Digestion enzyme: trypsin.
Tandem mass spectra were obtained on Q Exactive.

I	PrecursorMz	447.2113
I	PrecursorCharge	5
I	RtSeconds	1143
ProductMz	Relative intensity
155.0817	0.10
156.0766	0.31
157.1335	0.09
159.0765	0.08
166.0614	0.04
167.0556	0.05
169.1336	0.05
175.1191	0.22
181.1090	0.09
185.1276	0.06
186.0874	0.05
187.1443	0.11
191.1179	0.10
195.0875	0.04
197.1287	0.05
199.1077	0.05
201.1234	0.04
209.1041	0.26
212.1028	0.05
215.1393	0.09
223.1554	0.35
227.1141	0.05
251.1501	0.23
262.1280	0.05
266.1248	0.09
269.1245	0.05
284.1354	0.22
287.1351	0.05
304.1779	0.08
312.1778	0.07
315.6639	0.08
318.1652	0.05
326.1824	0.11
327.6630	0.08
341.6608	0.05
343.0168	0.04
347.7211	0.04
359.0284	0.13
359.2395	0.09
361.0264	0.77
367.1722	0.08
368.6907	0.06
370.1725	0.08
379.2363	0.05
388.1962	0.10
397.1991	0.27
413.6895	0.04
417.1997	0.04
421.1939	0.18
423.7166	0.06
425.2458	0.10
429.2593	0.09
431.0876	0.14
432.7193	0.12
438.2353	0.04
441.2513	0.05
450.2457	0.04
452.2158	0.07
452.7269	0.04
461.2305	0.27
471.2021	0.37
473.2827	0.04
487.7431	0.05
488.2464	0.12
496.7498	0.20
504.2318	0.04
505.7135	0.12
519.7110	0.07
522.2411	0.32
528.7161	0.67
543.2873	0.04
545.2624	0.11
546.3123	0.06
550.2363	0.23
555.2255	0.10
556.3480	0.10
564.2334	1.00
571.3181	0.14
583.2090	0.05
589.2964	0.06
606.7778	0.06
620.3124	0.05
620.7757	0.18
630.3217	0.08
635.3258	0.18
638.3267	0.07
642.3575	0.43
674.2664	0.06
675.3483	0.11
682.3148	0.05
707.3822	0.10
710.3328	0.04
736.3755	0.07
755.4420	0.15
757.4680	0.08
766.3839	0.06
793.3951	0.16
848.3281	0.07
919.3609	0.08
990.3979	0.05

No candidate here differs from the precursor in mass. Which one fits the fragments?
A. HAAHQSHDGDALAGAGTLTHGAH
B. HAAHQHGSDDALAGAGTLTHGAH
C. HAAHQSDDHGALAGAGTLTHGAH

B, peptide HAAHQHGSDDALAGAGTLTHGAH.

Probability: 99%
Peak identities: 156.0766 is y1+ | 157.1335 is int(AL-CO) | 159.0765 is int(GT) | 181.1090 is a2+ | 185.1276 is int(AL) | 186.0874 is int(GAG) | 187.1443 is int(TL-CO) | 195.0875 is int(HG) | 197.1287 is int(TL-H2O) | 209.1041 is b2+ | 215.1393 is int(TL) | 227.1141 is y2+ | 262.1280 is b3-H2O+ | 266.1248 is y3-H2O+ | 284.1354 is y3+ | 287.1351 is int(GAGT) | 318.1652 is y6++ | 341.6608 is b6++ | 367.1722 is int(THGA) | 368.6907 is y7++ | 370.1725 is b7++ | 388.1962 is y8-H2O++ | 397.1991 is y8++ | 413.6895 is b8++ | 417.1997 is b4+ | 421.1939 is y4+ | 423.7166 is y9-H2O++ | 432.7193 is y9++ | 461.2305 is y10++ | 471.2021 is b9++ | 487.7431 is y11-H2O++ | 496.7498 is y11++ | 504.2318 is y5-H2O+ | 519.7110 is b10-H2O++ | 522.2411 is y5+ | 528.7161 is b10++ | 545.2624 is b5+ | 555.2255 is b11-H2O++ | 564.2334 is b11++ | 620.7757 is b12++ | 635.3258 is y6+ | 682.3148 is b6+ | 736.3755 is y7+ | 793.3951 is y8+
Another precursor seems to contribute: HIAPDLAR (2+, m/z 446.75): 175.1191 is y1+ | 251.1501 is b2+ | 359.2395 is y3+ | 571.3181 is y5+ | 642.3575 is y6+ | 755.4420 is y7+